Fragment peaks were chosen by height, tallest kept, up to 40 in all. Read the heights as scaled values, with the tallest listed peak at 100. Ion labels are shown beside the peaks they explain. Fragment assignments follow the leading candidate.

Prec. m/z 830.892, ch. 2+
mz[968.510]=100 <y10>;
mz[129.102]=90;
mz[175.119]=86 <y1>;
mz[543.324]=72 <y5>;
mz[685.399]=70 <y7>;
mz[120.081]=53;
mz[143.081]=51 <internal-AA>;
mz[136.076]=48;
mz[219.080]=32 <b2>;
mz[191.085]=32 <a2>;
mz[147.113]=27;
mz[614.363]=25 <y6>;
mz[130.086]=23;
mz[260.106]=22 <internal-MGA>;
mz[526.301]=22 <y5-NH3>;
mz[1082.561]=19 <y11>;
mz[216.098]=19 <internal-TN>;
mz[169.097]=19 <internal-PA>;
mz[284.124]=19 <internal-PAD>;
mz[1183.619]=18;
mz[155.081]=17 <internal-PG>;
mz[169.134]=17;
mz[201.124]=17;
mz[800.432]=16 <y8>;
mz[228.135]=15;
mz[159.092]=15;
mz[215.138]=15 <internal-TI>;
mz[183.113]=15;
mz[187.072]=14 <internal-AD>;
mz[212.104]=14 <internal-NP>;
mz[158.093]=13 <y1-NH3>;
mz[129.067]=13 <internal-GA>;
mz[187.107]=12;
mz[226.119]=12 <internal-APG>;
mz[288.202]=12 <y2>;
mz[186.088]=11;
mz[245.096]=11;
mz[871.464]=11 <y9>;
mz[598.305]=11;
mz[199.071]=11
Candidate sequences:
  SMMGATNPADAAPGTIR	almost certain, 99%
Modified residues: none
Bond coverage: 10 of 16
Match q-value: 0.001
Residues whose order the peaks leave open: S1-M2, M3-T6, P13-T15

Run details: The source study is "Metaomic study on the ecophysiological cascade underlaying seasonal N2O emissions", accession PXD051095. Sample details: organism: wastewater treatment plant microbial community; extract: total protein, tryptic peptides. The peptides result from digestion with trypsin. Setup: Q Exactive Plus, HCD.